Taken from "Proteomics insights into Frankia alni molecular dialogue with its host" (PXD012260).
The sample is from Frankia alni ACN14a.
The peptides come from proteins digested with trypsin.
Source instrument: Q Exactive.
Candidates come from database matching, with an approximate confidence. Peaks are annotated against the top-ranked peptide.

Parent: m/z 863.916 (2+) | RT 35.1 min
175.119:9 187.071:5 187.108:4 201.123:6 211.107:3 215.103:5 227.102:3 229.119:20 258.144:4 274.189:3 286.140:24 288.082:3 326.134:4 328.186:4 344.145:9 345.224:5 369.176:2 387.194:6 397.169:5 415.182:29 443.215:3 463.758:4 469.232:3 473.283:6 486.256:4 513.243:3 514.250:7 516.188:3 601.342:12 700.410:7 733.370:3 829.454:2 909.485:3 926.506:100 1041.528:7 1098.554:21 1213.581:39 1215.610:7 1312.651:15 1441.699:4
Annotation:
- y1 +R, 175.119
- y2 +V, 274.189
- y3 +A, 345.224
- y4 +Q, 473.283
- y5 +Q, 601.342
- y6 +V, 700.410
- y7 +E, 829.454
- y8 +P, 926.506
- y8++, 463.758
- y9 +D, 1041.528
- y10 +G, 1098.554
- y11 +D, 1213.581
- y12 +V, 1312.651
- y13 +E, 1441.699
- b2 +AD, 187.071
- b3 +V, 286.140
- b4 +E, 415.182
- b5 +V, 514.250
- y8-NH3, 909.485
- b4-H2O, 397.169
- a3, 258.144
- a5, 486.256
- internal DV-CO, 187.108
- internal VE-CO, 201.123
- internal VE-H2O, 211.107
- internal DV, 215.103
- internal PE, 227.102
- internal VE, 229.119
- internal DGD, 288.082
- internal DVE-H2O, 326.134
- internal VEV, 328.186
- internal DVE, 344.145
- internal DVEV, 443.215
Leading candidate: ADVEVDGDPEVQQAVR
Estimated probability: 99%
Next best: none found
Mods: none
Molecular formula: C71H115N21O29
Calculated mass: 1725.8170 Da
Bonds covered: 14 of 15
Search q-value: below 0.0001
Protein: Glycosyl transferase (FRAAL6633, Q0RBD0)
Measured neutral mass: 1725.817 Da
Order taken from the database: A1-D2